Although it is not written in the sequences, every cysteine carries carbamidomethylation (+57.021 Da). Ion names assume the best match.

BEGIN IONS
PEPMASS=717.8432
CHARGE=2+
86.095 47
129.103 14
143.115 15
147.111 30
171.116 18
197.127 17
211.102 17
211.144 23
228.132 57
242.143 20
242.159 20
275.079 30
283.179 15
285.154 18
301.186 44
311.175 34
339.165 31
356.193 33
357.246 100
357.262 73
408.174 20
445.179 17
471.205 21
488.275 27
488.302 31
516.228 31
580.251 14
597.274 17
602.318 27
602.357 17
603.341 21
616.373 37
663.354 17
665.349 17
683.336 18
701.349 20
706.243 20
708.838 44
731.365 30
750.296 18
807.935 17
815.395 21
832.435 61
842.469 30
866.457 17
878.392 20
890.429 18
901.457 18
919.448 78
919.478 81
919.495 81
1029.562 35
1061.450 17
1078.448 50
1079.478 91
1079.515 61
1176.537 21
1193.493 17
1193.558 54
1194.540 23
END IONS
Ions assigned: 147.111 -> y1 +K, 357.246 -> y3 +PI, 731.365 -> y6 +ENM, 832.435 -> y7 +T, 919.448 -> y8 +S, 1079.478 -> y9 +C, 597.274 -> y10 2+ +N, 356.193 -> b4, 516.228 -> b5 +C, 1078.448 -> b10, 129.103 -> y1-H2O, 815.395 -> y7-NH3, 901.457 -> y8-H2O, 339.165 -> b4-NH3, 708.838 -> p-H2O 2+, 285.154 -> GLN internal, 86.095 -> L/I immonium
Sequence: AGLNCSTENMPIK
Assignment confidence: high
Runners-up: none in contention
Modified residues: only the fixed ones | Calculated monoisotopic mass: 1433.6643 Da | Explained intensity: 37% | Bonds covered: 7 of 12 | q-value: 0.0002 | From protein: Eukaryotic translation initiation factor 2 subunit 1 (EIF2S1, P05198) | Order not shown by the fragments: A1-L3, E8-M10, P11-I12

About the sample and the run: The biological material was derived from Homo sapiens. Recorded for this sample: strain: 414C2 induced pluripotent stem cell line; material: cells. Protease: trypsin. Analysis was carried out on TripleTOF 5600.